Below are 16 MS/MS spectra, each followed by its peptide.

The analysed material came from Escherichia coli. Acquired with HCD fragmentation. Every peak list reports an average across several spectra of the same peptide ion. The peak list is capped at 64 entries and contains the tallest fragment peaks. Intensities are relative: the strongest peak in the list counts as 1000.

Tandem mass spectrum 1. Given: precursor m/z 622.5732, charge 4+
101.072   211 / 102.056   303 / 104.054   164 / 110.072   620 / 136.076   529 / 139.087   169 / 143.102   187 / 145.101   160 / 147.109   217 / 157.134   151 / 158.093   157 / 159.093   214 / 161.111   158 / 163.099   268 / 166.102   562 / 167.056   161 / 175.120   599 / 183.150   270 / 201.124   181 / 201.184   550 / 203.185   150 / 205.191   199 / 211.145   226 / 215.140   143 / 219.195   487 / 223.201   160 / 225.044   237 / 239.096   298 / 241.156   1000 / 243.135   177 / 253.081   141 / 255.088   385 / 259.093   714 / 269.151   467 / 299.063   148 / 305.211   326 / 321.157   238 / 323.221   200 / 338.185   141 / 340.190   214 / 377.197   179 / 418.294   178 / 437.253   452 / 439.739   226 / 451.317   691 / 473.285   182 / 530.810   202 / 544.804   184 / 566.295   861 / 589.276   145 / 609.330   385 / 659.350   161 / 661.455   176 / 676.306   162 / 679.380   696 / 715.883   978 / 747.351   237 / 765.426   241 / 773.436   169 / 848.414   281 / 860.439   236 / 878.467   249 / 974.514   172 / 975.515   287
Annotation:
566.295 → y4
679.380 → y5
110.072 → Imm-H
175.120 → y1
136.076 → Imm-Y
437.253 → y3
609.330 → b8^2
305.211 → whole tag
102.056 → Imm-E
975.515 → b6
848.414 → b12^2
878.467 → b5
321.157 → y2-17
439.739 → b5^2
340.190 → y5^2
544.804 → b7^2
158.093 → y1-17
338.185 → y2
Possible sequences: {"[+304.2054]-FTTSHPIEFTDDIIEVYR": "very high"}
Molecular formula: C107[13C]7H171N26[15N]O35
Protein match: tRNA-2-methylthio-N(6)-dimethylallyladenosine synthase (miaB, P0AEI1)
Position in protein: 236-253

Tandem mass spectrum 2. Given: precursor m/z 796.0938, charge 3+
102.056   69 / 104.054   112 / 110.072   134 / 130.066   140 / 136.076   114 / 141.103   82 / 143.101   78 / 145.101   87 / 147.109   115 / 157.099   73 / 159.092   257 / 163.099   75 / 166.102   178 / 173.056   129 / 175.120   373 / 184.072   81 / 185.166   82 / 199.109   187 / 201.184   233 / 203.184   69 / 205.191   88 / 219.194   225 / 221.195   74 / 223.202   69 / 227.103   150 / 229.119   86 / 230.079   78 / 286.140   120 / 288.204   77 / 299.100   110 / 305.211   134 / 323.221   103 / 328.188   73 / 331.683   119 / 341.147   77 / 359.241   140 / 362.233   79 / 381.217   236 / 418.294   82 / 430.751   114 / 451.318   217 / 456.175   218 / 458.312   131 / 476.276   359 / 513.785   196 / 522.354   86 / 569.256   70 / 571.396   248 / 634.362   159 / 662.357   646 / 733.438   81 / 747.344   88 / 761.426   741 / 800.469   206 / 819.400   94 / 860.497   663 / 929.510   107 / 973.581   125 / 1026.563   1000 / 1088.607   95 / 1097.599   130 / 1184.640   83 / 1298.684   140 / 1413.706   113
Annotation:
1026.563 → y9
761.426 → b4
860.497 → b5
662.357 → b3
175.120 → y1
476.276 → b2
159.092 → Imm-W
571.396 → y5
456.175 → internal-PEND
800.469 → y7
513.785 → y9^2
199.109 → internal-PE-28
634.362 → a3
227.103 → internal-PE
1298.684 → y13
359.241 → y3
305.211 → whole tag
458.312 → y4
1097.599 → y10
173.056 → internal-DG
973.581 → b6
286.140 → internal-IDG
1413.706 → y14
929.510 → y8
1088.607 → b7
229.119 → internal-ID
1184.640 → y11
733.438 → a4
362.233 → b1
230.079 → internal-ND
341.147 → internal-PEN
288.204 → y2
328.188 → internal-VID
569.256 → internal-PENDI
102.056 → Imm-E
Possible sequences: {"[+304.2054]-GNWVVIDGGSAPENDIVAIR": "very high"}
Molecular formula: C98[13C]7H168N29[15N]O33
Protein match: Hydrogenase 3 maturation protease (hycI, P0AEV9)
Position in protein: 32-51

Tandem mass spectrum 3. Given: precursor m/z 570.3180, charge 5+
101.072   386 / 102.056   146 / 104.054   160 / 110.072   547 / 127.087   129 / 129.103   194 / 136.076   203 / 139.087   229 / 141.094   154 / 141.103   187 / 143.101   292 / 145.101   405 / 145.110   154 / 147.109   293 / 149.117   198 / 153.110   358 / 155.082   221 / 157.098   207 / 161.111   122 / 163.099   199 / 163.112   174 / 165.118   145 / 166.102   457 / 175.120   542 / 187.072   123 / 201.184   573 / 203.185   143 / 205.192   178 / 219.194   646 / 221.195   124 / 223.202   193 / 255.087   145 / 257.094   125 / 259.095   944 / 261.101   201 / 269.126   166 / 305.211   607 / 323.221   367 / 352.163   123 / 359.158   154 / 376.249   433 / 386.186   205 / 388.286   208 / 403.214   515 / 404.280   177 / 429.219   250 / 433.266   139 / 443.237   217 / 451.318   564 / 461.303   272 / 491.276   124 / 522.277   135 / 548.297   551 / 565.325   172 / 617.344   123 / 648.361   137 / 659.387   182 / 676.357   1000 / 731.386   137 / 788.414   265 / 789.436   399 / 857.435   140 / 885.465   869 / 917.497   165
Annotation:
676.357 → b4
885.465 → y8
305.211 → whole tag
548.297 → b3
175.120 → y1
403.214 → y3
376.249 → b1
789.436 → b5
101.072 → Imm-Q
788.414 → y7
443.237 → y8^2
386.186 → y3-17
659.387 → y9^2
269.126 → internal-PGN
917.497 → b6
104.054 → Imm-M
359.158 → internal-SGVD
433.266 → b2
648.361 → a4
731.386 → y6
617.344 → y5
Possible sequences: {"[+304.2054]-AGDQIQSGVDAAIK[+304.2054]PGNTLPMR": "very high"}
Molecular formula: C108[13C]14H207N35[15N]2O38S
Protein match: Large ribosomal subunit protein uL2 (rplB, P60422)
Position in protein: 112-133

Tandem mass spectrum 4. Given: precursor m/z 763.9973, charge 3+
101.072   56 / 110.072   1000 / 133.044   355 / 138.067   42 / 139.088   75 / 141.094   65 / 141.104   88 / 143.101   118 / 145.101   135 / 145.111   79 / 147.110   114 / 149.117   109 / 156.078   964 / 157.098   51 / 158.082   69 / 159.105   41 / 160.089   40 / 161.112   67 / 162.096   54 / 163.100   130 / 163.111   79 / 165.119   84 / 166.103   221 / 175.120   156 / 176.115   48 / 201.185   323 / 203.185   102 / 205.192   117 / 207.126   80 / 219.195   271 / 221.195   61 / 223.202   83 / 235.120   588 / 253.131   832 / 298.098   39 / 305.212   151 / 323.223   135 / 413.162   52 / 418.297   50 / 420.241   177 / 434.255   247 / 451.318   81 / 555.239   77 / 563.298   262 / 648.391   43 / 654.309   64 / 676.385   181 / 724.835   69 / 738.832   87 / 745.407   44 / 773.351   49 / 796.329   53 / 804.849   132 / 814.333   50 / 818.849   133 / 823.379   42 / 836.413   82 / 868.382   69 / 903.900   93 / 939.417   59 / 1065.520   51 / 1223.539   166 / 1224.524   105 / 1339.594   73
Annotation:
110.072 → Imm-H
156.078 → y1
253.131 → y2
235.120 → y2-18
133.044 → Imm-C(cam)
563.298 → b2
434.255 → b1
676.385 → b3
305.212 → whole tag
818.849 → b10^2
903.900 → b12^2
738.832 → b9^2
836.413 → b4
555.239 → y5
1339.594 → b8
868.382 → b11^2
654.309 → y6
939.417 → b13^2
101.072 → Imm-Q
413.162 → y3
1065.520 → b6
814.333 → y7
648.391 → a3
138.067 → y1-18
298.098 → internal-HC[+57.0215]
Possible sequences: {"[+304.2054]-EELC[+57.0215]TQC[+57.0215]NHC[+57.0215]VAAC[+57.0215]PH": "very high"}
Molecular formula: C84[13C]7H144N29[15N]O31S4
Protein match: Probable pyruvate-flavodoxin oxidoreductase (ydbK, P52647)
Position in protein: 686-701

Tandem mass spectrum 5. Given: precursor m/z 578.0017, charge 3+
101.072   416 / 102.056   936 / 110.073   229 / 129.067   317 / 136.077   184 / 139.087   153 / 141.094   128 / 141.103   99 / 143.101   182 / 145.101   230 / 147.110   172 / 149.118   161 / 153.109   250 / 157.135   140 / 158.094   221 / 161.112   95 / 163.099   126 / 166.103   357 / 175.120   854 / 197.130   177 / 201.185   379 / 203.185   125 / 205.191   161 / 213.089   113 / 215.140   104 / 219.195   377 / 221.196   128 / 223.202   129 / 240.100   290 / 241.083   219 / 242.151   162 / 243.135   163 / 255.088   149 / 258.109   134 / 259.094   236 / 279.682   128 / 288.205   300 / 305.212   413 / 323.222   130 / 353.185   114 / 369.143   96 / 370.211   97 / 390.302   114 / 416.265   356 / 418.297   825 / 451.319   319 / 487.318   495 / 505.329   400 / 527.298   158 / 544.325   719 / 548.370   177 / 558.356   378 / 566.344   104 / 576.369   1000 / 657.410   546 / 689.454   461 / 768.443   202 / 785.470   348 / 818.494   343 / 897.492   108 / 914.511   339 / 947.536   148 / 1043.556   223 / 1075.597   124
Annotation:
576.369 → b3
102.056 → Imm-E
175.120 → y1
418.297 → b1
544.325 → y4
657.410 → y5
487.318 → b2-18
689.454 → b4
101.072 → Imm-Q
305.212 → whole tag
505.329 → b2
558.356 → b3-18
416.265 → y3
785.470 → y6
818.494 → b5
914.511 → y7
288.205 → y2
240.100 → internal-EQ-18
259.094 → internal-EE
1043.556 → y8
158.094 → y1-17
241.083 → internal-EE-18
768.443 → y6-17
548.370 → a3
243.135 → internal-LE
242.151 → internal-QL
527.298 → y4-17
947.536 → b6
258.109 → internal-EQ
1075.597 → b7
390.302 → a1
897.492 → y7-17
215.140 → internal-LE-28
370.211 → internal-QLQ
Possible sequences: {"[+304.2054]-ISALEEQLQQIR": "very high"}
Molecular formula: C68[13C]7H130N21[15N]O24

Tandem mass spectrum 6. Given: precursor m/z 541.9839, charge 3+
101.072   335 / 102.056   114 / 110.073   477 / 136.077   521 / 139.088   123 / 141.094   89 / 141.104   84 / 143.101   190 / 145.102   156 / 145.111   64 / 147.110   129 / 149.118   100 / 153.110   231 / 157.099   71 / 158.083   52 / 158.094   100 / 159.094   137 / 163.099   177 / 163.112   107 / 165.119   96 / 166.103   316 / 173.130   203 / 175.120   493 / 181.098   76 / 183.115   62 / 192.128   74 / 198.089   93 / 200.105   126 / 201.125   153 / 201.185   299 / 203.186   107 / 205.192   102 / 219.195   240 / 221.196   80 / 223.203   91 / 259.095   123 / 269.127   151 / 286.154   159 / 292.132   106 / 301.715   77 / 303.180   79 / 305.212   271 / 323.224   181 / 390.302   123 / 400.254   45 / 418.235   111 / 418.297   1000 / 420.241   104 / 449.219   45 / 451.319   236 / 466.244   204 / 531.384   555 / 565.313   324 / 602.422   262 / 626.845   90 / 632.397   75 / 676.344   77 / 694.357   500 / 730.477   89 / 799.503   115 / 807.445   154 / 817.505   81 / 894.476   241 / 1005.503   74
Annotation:
418.297 → b1
531.384 → b2
136.077 → Imm-Y
694.357 → y5
175.120 → y1
101.072 → Imm-Q
565.313 → y4
305.212 → whole tag
602.422 → b3
894.476 → y7
466.244 → y3
173.130 → internal-SI-28
286.154 → y2-17
807.445 → y6
201.125 → internal-SI
200.105 → internal-AQ
390.302 → a1
799.503 → b5-18
102.056 → Imm-E
292.132 → internal-YQ
158.094 → y1-17
730.477 → b4
303.180 → y2
676.344 → y5-18
1005.503 → y8-17
183.115 → internal-SI-18
449.219 → y3-17
Possible sequences: {"[+304.2054]-ILAQSIEVYQR": "very high"}
Molecular formula: C66[13C]7H122N19[15N]O21
Protein match: Protein translocase subunit SecA (secA, P10408)
Position in protein: 739-749

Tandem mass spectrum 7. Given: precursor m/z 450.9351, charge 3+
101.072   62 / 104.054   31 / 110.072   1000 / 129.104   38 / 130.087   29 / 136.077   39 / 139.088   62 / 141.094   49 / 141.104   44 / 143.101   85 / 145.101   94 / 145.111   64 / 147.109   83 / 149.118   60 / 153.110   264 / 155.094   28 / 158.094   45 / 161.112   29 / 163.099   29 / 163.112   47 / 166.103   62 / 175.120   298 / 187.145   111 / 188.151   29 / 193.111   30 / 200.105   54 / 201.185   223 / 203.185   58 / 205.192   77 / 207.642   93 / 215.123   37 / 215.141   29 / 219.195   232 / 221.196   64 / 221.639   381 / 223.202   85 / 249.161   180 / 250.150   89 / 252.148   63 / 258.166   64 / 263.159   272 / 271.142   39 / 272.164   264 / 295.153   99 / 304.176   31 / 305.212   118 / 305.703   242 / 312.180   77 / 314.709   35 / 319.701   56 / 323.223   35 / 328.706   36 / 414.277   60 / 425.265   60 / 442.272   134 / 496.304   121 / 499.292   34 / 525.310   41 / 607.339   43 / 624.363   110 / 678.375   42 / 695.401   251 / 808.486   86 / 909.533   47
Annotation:
110.072 → Imm-H
221.639 → b1^2
175.120 → y1
263.159 → b2-18^2
272.164 → b2^2
695.401 → y6
442.272 → b1
496.304 → y4
305.212 → whole tag
187.145 → internal-TL-28
624.363 → y5
295.153 → y2-17
808.486 → y7
312.180 → y2
101.072 → Imm-Q
425.265 → y3
414.277 → a1
319.701 → b3-18^2
200.105 → internal-AQ
909.533 → y8
158.094 → y1-17
607.339 → y5-17
678.375 → y6-17
525.310 → b2-18
271.142 → internal-AQA
328.706 → b3^2
215.141 → internal-TL
188.151 → internal-TL-28 13C
Possible sequences: {"[+304.2054]-HTLAQALHR": "very high"}
Molecular formula: C52[13C]7H99N20[15N]O15
Protein match: Asparagine--tRNA ligase (asnS, P0A8M0)
Position in protein: 142-150

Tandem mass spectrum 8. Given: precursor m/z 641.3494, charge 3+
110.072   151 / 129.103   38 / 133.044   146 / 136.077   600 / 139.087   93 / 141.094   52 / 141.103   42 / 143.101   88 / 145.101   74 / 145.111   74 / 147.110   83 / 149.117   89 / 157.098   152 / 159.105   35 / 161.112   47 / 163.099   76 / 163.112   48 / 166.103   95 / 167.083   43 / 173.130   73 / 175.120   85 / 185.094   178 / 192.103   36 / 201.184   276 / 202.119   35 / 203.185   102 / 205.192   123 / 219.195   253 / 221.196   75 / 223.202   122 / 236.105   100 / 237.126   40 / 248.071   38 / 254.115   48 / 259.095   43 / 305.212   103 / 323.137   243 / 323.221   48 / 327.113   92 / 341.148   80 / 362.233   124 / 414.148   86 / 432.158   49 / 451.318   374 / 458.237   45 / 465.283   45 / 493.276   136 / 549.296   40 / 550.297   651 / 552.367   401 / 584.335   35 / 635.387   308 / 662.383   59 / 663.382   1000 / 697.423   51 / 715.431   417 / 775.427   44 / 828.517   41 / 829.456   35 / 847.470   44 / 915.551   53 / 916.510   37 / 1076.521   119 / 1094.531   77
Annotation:
663.382 → b4
550.297 → b3
136.077 → Imm-Y
715.431 → y3
552.367 → y2
451.318 → y1
635.387 → a4
185.094 → internal-PS
157.098 → internal-PS-28
133.044 → Imm-C(cam)
493.276 → b2
362.233 → b1
1076.521 → b8-18
305.212 → whole tag
1094.531 → b8
915.551 → y5
697.423 → y3-18
432.158 → internal-PSC[+57.0215]S
465.283 → a2
847.470 → b6
167.083 → internal-PS-18
828.517 → y4
248.071 → internal-SC[+57.0215]
829.456 → b6-18
Possible sequences: {"[+304.2054]-GMGIPSC[+57.0215]SIYTK[+304.2054]": "very high"}
Molecular formula: C70[13C]14H140N20[15N]2O24S2
Protein match: Purine nucleoside phosphorylase DeoD-type (deoD, P0ABP8)
Position in protein: 64-75

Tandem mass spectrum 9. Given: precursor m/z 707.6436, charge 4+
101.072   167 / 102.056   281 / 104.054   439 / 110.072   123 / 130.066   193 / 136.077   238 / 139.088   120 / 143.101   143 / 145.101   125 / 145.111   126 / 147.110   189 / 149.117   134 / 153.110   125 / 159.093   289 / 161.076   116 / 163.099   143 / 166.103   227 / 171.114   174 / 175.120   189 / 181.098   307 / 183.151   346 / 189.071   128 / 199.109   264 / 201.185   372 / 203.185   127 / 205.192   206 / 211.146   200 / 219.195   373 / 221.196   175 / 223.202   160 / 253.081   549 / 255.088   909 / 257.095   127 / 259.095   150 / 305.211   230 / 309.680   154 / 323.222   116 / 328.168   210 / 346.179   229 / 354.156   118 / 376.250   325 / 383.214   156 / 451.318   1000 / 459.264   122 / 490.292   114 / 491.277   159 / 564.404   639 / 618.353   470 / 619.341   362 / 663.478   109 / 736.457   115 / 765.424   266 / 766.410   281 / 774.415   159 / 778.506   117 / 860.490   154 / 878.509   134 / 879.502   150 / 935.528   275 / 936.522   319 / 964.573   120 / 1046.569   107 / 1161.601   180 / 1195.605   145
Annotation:
451.318 → y1
564.404 → y2
618.353 → b3
104.054 → Imm-M
376.250 → b1
936.522 → b6 13C
102.056 → Imm-E
935.528 → b6
765.424 → b4
305.211 → whole tag
346.179 → internal-PTF
328.168 → internal-PTF-18
101.072 → Imm-Q
860.490 → b5-18
879.502 → b5 13C
1195.605 → b8
878.509 → b5
459.264 → internal-LPTF
964.573 → y6
778.506 → y4
490.292 → b2
663.478 → y3
Possible sequences: {"[+304.2054]-ANQFLGMEPLPTFIAN[+0.9840]DVIK[+304.2054]": "very high"}
Molecular formula: C116[13C]14H207N29[15N]2O36S
Protein match: NADPH:quinone oxidoreductase MdaB (mdaB, P0AEY5)
Position in protein: 154-173

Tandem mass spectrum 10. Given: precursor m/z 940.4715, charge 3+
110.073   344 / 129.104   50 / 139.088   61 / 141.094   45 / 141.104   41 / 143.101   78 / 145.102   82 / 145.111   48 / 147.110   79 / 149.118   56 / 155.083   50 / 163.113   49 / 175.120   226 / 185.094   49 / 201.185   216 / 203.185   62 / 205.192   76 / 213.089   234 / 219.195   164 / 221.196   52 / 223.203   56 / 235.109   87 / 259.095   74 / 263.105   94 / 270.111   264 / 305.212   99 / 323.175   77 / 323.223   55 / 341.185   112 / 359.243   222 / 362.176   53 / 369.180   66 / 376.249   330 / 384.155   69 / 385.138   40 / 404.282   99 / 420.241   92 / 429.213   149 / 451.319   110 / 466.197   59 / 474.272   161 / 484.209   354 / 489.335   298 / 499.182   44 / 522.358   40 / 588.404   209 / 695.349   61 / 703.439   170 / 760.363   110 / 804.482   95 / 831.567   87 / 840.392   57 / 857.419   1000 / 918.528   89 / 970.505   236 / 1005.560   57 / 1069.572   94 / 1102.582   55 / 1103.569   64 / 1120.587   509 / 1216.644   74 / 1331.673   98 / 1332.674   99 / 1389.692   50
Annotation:
857.419 → y8
1120.587 → b8
484.209 → internal-PDGVD
376.249 → b1
489.335 → b2
270.111 → internal-PDG
970.505 → y9
213.089 → internal-DP
175.120 → y1
359.243 → y3
588.404 → b3
703.439 → b4
474.272 → y4
429.213 → y8^2
760.363 → y7
1332.674 → b10
305.212 → whole tag
1331.673 → y12
804.482 → b5
263.105 → internal-DF
1069.572 → y10
918.528 → b6
235.109 → internal-DF-28
1216.644 → y11
384.155 → internal-PGND
369.180 → internal-PDGV
1103.569 → b8-17
840.392 → y8-17
1005.560 → b7
1102.582 → b8-18
362.176 → internal-VDF
1389.692 → b11
155.083 → internal-PG
185.094 → internal-DP-28
499.182 → internal-PGNDD
385.138 → internal-DPDG
Possible sequences: {"[+304.2054]-AIVDTNSDPDGVDFVIPGNDDAIR": "very high"}
Molecular formula: C114[13C]7H191N32[15N]O44
Protein match: Small ribosomal subunit protein uS2 (rpsB, P0A7V0)
Position in protein: 185-208

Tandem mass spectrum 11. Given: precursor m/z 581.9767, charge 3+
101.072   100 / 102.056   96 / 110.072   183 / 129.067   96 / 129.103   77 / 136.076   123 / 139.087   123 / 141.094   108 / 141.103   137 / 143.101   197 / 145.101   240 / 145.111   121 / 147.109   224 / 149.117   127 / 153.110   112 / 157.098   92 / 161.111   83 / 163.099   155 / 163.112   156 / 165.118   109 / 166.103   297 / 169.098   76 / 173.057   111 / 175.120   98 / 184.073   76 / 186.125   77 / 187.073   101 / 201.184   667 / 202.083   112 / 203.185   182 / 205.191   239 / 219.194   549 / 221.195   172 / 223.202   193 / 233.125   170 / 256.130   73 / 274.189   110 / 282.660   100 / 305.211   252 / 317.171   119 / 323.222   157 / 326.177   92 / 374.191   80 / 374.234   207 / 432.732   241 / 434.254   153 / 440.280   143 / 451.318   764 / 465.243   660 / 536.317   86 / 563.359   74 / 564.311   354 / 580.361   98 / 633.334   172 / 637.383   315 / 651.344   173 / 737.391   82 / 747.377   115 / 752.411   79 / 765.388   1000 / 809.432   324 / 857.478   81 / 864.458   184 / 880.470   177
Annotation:
765.388 → b4
451.318 → y1
465.243 → b1
564.311 → b2
809.432 → y5
637.383 → y3
305.211 → whole tag
864.458 → b5
880.470 → y6
651.344 → b3
633.334 → b3-18
747.377 → b4-18
580.361 → y2
102.056 → Imm-E
536.317 → a2
737.391 → a4
752.411 → y4
Possible sequences: {"[+304.2054]-C[+57.0215]VSNVAGDGEK[+304.2054]": "very high"}
Molecular formula: C58[13C]14H122N20[15N]2O25S
Protein match: Isoleucine--tRNA ligase (ileS, P00956)
Position in protein: 924-934

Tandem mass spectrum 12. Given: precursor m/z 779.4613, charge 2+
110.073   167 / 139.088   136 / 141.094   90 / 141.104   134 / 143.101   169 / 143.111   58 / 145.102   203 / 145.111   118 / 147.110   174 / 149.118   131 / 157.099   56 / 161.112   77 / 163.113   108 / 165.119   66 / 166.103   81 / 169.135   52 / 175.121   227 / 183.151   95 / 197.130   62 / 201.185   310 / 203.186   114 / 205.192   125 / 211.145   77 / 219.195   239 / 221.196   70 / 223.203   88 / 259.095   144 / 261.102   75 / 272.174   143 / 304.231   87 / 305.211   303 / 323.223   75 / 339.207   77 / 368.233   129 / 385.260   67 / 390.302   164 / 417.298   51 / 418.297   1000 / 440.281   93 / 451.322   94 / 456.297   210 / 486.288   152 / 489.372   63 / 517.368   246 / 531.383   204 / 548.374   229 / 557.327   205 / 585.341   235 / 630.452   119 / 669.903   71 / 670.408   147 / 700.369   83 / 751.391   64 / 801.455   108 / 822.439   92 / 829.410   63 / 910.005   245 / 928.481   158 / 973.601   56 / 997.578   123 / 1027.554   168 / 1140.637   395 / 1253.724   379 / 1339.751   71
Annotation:
418.297 → b1
1140.637 → y10
305.211 → whole tag
585.341 → y5
175.121 → y1
456.297 → y4
531.383 → b2
1027.554 → y9
390.302 → a1
928.481 → y8
368.233 → y3-17
630.452 → b3
700.369 → y6
385.260 → y3
829.410 → y7
973.601 → b6
Possible sequences: {"[+304.2054]-ILVVEDEAPIR": "very high"}
Molecular formula: C63[13C]7H120N17[15N]O21
Protein match: Phosphate regulon transcriptional regulatory protein PhoB (phoB, P0AFJ5)
Position in protein: 5-15

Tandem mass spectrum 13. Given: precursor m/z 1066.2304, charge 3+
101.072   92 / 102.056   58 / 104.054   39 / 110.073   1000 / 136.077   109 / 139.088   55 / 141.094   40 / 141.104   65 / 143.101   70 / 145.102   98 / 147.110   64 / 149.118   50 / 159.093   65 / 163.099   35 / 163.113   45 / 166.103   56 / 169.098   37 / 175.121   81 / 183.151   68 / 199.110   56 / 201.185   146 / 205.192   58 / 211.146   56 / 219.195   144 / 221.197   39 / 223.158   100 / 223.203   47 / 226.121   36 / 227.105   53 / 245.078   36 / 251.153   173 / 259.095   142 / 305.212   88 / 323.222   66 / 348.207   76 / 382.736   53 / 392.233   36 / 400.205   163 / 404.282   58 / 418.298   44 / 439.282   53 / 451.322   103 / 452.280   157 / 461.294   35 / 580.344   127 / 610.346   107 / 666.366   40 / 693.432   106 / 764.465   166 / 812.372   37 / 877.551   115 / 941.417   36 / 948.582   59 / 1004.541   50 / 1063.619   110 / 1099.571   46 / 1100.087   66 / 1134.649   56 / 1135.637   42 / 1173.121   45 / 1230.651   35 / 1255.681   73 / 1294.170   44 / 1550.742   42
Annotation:
110.073 → Imm-H
251.153 → internal-LH
764.465 → b4
400.205 → y3
452.280 → b1
580.344 → b2
877.551 → b5
1063.619 → b7
610.346 → y5
693.432 → b3
223.158 → internal-LH-28
101.072 → Imm-Q
305.212 → whole tag
348.207 → internal-PLH
183.151 → internal-PL-28
1100.087 → b18^2 13C
948.582 → b6
102.056 → Imm-E
199.110 → internal-EP-28
211.146 → internal-PL
1134.649 → b8
227.105 → internal-EP
1099.571 → b18^2
1173.121 → b19^2
1294.170 → b21^2
1550.742 → y13
1135.637 → b8 13C
104.054 → Imm-M
461.294 → internal-PLHL
Possible sequences: {"[+304.2054]-FQLALADAQSLALGHDNQFIEPLHLM": "very high"}
Molecular formula: C138[13C]7H226N37[15N]O41S
Protein match: Chaperone protein ClpB (clpB, P63284)
Position in protein: 10-35

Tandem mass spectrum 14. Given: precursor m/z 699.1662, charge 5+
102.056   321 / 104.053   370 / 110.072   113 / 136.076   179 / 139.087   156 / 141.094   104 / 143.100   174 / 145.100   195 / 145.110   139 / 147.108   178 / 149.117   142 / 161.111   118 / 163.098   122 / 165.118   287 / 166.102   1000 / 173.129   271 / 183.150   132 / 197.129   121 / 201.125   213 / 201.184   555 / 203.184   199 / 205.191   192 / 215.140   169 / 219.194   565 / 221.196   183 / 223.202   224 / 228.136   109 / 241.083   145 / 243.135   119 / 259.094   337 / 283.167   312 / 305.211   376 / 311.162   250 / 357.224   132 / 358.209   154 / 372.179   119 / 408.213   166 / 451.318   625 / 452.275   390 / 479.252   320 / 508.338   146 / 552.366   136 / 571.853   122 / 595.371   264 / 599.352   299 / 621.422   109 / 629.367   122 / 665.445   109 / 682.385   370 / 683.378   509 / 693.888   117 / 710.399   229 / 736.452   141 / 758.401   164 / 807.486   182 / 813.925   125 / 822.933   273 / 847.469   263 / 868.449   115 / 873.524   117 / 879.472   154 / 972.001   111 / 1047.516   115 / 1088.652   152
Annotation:
451.318 → y1
452.275 → b1
305.211 → whole tag
682.385 → b3-18
104.053 → Imm-M
102.056 → Imm-E
599.352 → b2
822.933 → y9^2
595.371 → y3
847.469 → b4
710.399 → y4
758.401 → y8^2
879.472 → y10^2
508.338 → y2
813.925 → y9-18^2
629.367 → y6^2
571.853 → y5^2
372.179 → internal-IEE
693.888 → y7^2
1047.516 → b6-18
972.001 → y12^2
Possible sequences: {"[+304.2054]-FFTFMSIEEINALEEEDK[+304.2054]N[+0.9840]SGK[+304.2054]": "very high"}
Molecular formula: C135[13C]21H243N34[15N]3O50S
Protein match: Tyrosine--tRNA ligase (tyrS, P0AGJ9)
Position in protein: 274-295

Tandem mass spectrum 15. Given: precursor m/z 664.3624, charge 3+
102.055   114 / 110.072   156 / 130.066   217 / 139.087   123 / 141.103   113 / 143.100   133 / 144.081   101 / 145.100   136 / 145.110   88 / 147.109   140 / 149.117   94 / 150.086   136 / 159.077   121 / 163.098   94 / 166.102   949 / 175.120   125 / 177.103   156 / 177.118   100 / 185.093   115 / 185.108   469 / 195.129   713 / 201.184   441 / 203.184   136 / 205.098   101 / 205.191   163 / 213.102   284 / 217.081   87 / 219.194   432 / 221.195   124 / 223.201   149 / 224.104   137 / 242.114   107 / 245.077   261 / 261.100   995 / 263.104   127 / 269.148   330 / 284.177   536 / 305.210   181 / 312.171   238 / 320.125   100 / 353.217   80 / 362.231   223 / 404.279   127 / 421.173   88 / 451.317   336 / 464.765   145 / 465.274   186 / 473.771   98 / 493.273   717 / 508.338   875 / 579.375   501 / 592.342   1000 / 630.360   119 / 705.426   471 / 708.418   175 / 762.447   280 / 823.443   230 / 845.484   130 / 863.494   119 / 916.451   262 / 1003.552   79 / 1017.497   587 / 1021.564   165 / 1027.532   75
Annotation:
592.342 → b3
508.338 → y2
493.273 → b2
579.375 → y3
705.426 → b4
451.317 → y1
762.447 → b5
823.443 → y5
362.231 → b1
465.274 → a2
305.210 → whole tag
708.418 → y4
1021.564 → b8
845.484 → b6-18
863.494 → b6
102.055 → Imm-E
320.125 → internal-GFD
421.173 → internal-TGFD
1003.552 → b8-18
1027.532 → y7
Possible sequences: {"[+304.2054]-GMVIGTTGFDEAGK[+304.2054]": "very high"}
Molecular formula: C73[13C]14H143N21[15N]2O27S
Protein match: 4-hydroxy-tetrahydrodipicolinate reductase (dapB, P04036)
Position in protein: 98-111

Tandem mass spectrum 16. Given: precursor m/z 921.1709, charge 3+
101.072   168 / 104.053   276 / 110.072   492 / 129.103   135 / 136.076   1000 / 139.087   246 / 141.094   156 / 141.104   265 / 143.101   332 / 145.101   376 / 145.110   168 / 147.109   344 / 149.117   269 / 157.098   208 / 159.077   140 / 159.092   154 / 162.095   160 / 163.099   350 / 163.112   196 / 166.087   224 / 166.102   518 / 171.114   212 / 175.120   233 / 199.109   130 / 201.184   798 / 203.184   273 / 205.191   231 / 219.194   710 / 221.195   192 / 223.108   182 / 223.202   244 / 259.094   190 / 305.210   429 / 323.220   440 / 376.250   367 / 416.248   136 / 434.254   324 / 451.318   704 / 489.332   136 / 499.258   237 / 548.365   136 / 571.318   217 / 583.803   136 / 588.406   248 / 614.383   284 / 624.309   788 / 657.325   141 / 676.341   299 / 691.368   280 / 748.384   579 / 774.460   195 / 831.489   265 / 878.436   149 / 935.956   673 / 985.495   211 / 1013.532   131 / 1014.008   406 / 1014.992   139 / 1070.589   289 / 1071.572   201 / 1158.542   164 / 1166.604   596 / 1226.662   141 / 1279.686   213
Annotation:
136.076 → Imm-Y
451.318 → y1
1166.604 → b9
305.210 → whole tag
376.250 → b1
614.383 → y2
831.489 → b6
588.406 → b3
1279.686 → b10
774.460 → b5
489.332 → b2
Possible sequences: {"[+304.2054]-ALVDAGYDGIVSAGVGNGNLYK[+304.2054]": "high"}
Molecular formula: C109[13C]14H197N31[15N]2O38
Protein match: L-asparaginase 2 (ansB, P00805)
Position in protein: 252-273